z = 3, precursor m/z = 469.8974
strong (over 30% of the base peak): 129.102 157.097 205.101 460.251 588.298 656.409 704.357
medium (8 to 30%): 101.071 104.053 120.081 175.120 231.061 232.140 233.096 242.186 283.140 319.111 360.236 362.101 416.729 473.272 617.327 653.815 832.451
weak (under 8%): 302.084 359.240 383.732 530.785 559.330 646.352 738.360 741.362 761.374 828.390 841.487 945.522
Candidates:
- TMDDLKSEELAR (prob. 99%)
Modifications: none | Elemental formula: C57H98N16O23S | Backbone bonds with an ion: 9 of 11 | From protein: Protein Shroom2 (Shroom2, A2ALU4) | Organism: Mus musculus
Fragment ions:
  104.053 imm M
  175.120 y1
  205.101 a2
  231.061 int. DD
  233.096 b2
  242.186 int. LK
  359.240 y3
  362.101 int. MDD
  416.729 y7 2+
  473.272 y8 2+
  530.785 y9 2+
  588.298 y10 2+
  617.327 y5
  653.815 y11 2+
  704.357 y6
  832.451 y7

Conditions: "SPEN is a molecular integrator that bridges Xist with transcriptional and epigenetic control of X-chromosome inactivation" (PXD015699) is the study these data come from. The sample analysed here came from Mus musculus. The enzyme used for digestion was trypsin. Instrument used: Q Exactive HF-X. Fragmentation used: HCD.